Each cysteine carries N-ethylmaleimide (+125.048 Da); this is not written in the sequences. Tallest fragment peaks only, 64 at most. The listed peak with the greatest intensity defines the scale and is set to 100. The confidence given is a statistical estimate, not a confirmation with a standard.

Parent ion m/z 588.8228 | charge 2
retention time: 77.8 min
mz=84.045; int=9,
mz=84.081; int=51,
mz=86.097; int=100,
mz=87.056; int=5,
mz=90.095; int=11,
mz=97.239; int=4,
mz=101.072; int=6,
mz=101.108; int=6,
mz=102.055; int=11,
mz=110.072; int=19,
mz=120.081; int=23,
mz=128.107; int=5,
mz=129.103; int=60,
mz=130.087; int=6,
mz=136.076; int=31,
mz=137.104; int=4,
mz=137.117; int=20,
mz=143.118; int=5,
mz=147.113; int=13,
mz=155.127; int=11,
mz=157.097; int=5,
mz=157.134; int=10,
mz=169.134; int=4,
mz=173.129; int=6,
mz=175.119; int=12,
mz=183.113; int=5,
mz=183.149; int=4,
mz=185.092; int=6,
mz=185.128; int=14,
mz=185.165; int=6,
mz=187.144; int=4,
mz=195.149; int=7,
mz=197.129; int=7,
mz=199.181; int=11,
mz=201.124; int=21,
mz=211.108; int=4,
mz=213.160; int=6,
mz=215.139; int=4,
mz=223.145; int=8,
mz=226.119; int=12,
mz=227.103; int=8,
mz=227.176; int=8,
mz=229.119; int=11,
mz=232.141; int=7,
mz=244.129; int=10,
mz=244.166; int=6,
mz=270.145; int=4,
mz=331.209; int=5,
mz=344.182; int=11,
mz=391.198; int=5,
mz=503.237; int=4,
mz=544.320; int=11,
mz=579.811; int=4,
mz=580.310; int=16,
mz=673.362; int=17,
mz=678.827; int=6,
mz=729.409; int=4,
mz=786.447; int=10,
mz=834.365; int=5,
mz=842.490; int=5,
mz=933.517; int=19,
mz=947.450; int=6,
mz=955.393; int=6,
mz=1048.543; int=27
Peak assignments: y1 +R = 175.119; y2 +G = 232.141; y3 +V = 331.209; y5 +NV = 544.320; y6 +E = 673.362; y7 +L = 786.447; y8 +F = 933.517; y9 +D = 1048.543; b2 +KD = 244.129; b3 +F = 391.198; b2-H2O = 226.119; b2-NH3 = 227.103; a1 = 101.108; p-NH3 2+ = 580.310; immonium E-H2O = 84.045; immonium K-NH3 = 84.081; immonium L/I = 86.097; immonium N = 87.056; immonium E = 102.055; immonium F = 120.081
Shortlist:
  KDFLENVVGR	very strong, 99%
Chemical formula: C52H85N15O16
Mass error: +1.0 ppm
Explained intensity: 47%
Organism: Drosophila melanogaster
Measured neutral mass: 1175.631 Da
Residues the ladder does not order: N6-V7

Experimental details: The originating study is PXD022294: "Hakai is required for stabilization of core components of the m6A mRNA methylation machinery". Source organism: Drosophila melanogaster. The sample: strain: S2R+; material: cells; silac mix: Hakai knockdown (heavy) vs lacZ control knockdown (light), forward. Proteolysis was carried out with trypsin. Which instrument and fragmentation? Q Exactive Plus and HCD.